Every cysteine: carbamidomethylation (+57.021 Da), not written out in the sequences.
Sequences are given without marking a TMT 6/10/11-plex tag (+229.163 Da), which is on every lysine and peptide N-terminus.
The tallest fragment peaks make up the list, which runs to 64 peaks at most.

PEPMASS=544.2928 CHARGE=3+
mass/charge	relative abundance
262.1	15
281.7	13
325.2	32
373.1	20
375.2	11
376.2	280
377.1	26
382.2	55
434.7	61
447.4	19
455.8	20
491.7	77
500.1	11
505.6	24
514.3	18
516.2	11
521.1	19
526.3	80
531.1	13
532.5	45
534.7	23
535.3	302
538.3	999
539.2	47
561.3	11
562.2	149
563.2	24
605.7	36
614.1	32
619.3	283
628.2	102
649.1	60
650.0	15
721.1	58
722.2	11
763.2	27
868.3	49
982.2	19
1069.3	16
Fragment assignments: y1 = 376.2 | y2 = 562.2 | y3 = 649.1 | y3^2 = 325.2 | y4 = 763.2 | y4^2 = 382.2 | b5 = 721.1 | b6 = 868.3 | b6^2 = 434.7 | b8 = 1069.3 | b9^2 = 628.2 | b8-H2O^2 = 526.3 | b9-H2O^2 = 619.3 | b8^2 or b3 = 535.3 | p-H2O^3 = 538.3 | y1 13C = 377.1 | y2 13C = 563.2 | b5 13C = 722.2
Plausible peptides:
* AAYDAFNSWK [99%]
Modifications: only the fixed ones
Calculated mass: 1629.8557 Da
Matched intensity: 84%
Bond coverage: 5 of 9
Protein match: Succinate-semialdehyde dehydrogenase, mitochondrial (Aldh5a1, Q8BWF0)
Taxon: Mus musculus

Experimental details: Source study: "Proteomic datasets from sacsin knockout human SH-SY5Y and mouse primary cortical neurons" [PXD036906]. Organism(s): Mus musculus. The proteins had been digested by trypsin. MS/MS fragmentation: CID. Fragment tolerance: 0.5 m/z.